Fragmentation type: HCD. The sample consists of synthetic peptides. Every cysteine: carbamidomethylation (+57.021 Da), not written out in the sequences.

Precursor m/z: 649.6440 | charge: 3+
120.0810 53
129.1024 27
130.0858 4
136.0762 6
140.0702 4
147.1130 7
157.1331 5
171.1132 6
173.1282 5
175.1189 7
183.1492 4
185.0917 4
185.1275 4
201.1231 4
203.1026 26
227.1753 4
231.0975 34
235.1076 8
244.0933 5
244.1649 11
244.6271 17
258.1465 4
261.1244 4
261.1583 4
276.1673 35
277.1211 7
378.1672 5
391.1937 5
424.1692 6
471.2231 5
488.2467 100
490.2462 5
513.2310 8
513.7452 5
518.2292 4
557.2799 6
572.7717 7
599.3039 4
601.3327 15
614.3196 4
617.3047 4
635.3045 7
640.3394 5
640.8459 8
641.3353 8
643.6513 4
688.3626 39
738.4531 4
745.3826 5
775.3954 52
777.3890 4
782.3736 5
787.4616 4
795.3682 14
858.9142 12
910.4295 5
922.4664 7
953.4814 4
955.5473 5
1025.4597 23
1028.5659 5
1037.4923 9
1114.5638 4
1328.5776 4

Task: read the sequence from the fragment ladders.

With m/z 649.6440 and charge 3+, the precursor has a neutral mass of 1945.910 Da.

y series, reading in from the C-terminus, initial value water plus a proton (19.018):
y1 175.1189: +156.1011 = R
y2 276.1673: +101.0484 = T
y3 391.1937: +115.0264 = D
y4 488.2467: +97.0530 = P
y5 601.3327: +113.0860 = L/I
y6 688.3626: +87.0299 = S
y7 775.3954: +87.0328 = S
y8 922.4664: +147.0710 = F
y9 1037.4923: +115.0259 = D
Whole peptide (MH+) minus the last y ion: 909.43 = an open gap

b fragments, read from the N-terminus, starting with one proton (1.007):
b2 231.0975: +230.0902 = a gap that may be E + T, or M + V (this step gives no order)
b3 378.1672: +147.0697 = F
b5 635.3045: +257.1373 = a gap that may be E + K, or R + T (this step gives no order)
b6 782.3736: +147.0691 = F
b7 910.4295: +128.0559 = Q
b8 1025.4597: +115.0302 = D

Partial sequence: [230.0902 Da]F[257.1373 Da]FQDFSSLPDTR. L = Leu or Ile.

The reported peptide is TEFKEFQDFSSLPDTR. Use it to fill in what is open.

TE accounts for the 230.0902 gap (calc. 230.090).
KE accounts for the 257.1373 gap (calc. 257.138).
Its calculated mass is 1945.906 Da, and the precursor gives 1945.910.

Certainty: 0.99
Labelled peaks:
ion	m/z
y4	488.2467
imm(F)	120.0810
y7	775.3954
y6	688.3626
y2	276.1673
b2	231.0975
a2	203.1026
b8	1025.4597
y4^2+	244.6271
y5	601.3327
y14^2+	858.9142
y9	1037.4923
FS internal	235.1076
b8^2+	513.2310
y8	922.4664
EF internal	277.1211
b5	635.3045
y1	175.1189
SL-CO internal	173.1282
y3	391.1937
b6	782.3736
b3	378.1672
y4-NH3	471.2231
b7	910.4295
QD internal	244.0933
SL internal	201.1231
b11-H2O	1328.5776
KE internal	258.1465